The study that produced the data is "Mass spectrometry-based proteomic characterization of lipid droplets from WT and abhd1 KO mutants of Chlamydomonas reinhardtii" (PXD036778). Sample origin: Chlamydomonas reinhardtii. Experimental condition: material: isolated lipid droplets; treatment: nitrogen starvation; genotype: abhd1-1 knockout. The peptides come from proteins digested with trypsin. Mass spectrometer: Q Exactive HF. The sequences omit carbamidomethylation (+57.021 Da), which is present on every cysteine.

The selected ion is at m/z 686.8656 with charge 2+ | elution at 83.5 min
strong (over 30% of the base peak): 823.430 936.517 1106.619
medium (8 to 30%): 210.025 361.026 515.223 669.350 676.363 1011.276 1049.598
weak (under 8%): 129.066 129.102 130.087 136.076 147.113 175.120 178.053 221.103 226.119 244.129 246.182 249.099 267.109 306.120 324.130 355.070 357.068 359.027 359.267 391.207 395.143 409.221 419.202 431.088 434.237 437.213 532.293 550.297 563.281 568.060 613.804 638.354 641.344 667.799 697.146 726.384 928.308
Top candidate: EHGLIFLETSAR (very strong)
Modified residues: none; Elemental formula: C61H97N17O19; Matched intensity: 67%; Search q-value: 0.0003
Peak identities: y1 (175.12) | b2-H2O (249.10) | b2 (267.11) | b3-H2O (306.12) | b3 (324.13) | a4 (409.22) | b4-H2O (419.20) | y4 (434.24) | b4 (437.21) | b5-H2O (532.29) | b5 (550.30) | y5 (563.28) | y6 (676.36) | y7 (823.43) | y8 (936.52) | y9 (1049.60) | y10 (1106.62)